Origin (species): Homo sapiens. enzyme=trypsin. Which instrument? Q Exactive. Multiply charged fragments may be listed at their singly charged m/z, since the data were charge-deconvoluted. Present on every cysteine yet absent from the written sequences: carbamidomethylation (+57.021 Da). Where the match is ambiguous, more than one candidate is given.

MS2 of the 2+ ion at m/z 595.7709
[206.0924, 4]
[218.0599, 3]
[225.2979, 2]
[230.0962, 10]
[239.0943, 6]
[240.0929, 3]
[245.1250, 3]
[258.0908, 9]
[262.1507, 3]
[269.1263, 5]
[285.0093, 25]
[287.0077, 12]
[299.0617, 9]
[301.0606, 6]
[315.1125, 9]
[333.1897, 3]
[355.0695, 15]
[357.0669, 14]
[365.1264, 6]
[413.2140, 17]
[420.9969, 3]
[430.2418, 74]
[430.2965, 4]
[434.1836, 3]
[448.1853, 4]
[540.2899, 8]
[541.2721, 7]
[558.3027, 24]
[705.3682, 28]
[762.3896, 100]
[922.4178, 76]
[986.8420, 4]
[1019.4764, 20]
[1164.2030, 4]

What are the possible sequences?
GGGPCGFQPASR (confidence 99%)

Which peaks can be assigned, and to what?
218.0599 = internal CG; 230.0962 = internal PC-CO; 245.1250 = y2-NH3; 258.0908 = internal PC; 262.1507 = y2; 269.1263 = b4; 315.1125 = internal GPC; 333.1897 = y3; 365.1264 = internal CGF; 413.2140 = y4-NH3; 430.2418 = y4; 540.2899 = y5-H2O; 541.2721 = y5-NH3; 558.3027 = y5; 705.3682 = y6; 762.3896 = y7; 922.4178 = y8; 1019.4764 = y9